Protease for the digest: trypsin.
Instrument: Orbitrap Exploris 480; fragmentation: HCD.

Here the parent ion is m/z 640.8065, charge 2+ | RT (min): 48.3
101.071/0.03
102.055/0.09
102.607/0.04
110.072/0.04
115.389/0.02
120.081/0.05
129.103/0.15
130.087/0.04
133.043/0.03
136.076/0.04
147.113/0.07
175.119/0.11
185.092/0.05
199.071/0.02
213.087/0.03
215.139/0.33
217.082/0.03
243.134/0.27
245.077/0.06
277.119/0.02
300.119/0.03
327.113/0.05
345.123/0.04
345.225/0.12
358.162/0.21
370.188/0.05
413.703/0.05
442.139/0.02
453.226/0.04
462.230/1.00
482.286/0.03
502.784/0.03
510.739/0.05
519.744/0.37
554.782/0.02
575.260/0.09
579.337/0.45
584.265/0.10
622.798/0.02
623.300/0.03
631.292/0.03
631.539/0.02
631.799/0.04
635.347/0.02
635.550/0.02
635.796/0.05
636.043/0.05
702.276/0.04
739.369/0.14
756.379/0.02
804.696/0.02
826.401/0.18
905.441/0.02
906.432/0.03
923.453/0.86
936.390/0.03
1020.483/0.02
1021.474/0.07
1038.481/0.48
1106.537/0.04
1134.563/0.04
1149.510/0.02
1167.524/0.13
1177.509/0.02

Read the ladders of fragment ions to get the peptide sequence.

Precursor record: m/z 640.8065 | charge 2+ | neutral mass 1279.598 Da.

y fragments, read from the C-terminus, starting with one water and one proton (19.018):
y1 175.119: +156.101 = R
y3 345.225: +170.106 = a gap that may be A + V, or G + L/I (this step gives no order)
y4 482.286: +137.061 = H
y5 579.337: +97.051 = P
y6 739.369: +160.032 = C(+57.02)
y7 826.401: +87.032 = S
y8 923.453: +97.052 = P
y9 1038.481: +115.028 = D
y10 1167.524: +129.043 = E
From the last y ion up to MH+: 113.08 = L/I

In the b series, reading runs from the N-terminus and begins at a proton (1.007):
b2 243.134: +242.127 = a gap that may be E + L/I, or K + N (this step gives no order)
b3 358.162: +115.028 = D
b? 702.276: +344.114 = a gap that this step does not resolve
b? 936.390: +234.114 = a gap that may be A + Y, or F + S, or H + P (this step gives no order)
Beyond the last b ion, up to the whole peptide (MH+, less water): 326.21 = a gap that this step does not resolve

Result: LEDPSC(+57.02)PH[170.106]R, incomplete where a mass is shown. Read L as L or I.

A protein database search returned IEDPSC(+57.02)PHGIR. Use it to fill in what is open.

Gap 170.106 -> GI (170.106)
Calculated mass 1279.598 Da; observed 1279.598 Da.

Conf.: secure
Fragment assignments: immonium E = 102.055, immonium H = 110.072, immonium C(cam) = 133.043, y1 = 175.119, internal-PS = 185.092, internal-DP = 213.087, a2 = 215.139, internal-ED-CO = 217.082, b2 = 243.134, internal-ED = 245.077, internal-DPS = 300.119, internal-PSC(+57.02)-H2O = 327.113, internal-PSC(+57.02) = 345.123, y3 = 345.225, b3 = 358.162, y6++ = 370.188, y7++ = 413.703, y8-H2O++ = 453.226, y8++ = 462.230, y4 = 482.286, y9-H2O++ = 510.739, y9++ = 519.744, y10-H2O++ = 575.260, y5 = 579.337, y10++ = 584.265, parent-H2O++ = 631.799, b6 = 702.276, y6 = 739.369, y7 = 826.401, y8-H2O = 905.441, y8-NH3 = 906.432, y8 = 923.453, b8 = 936.390, y9 = 1038.481, y10-H2O = 1149.510, y10 = 1167.524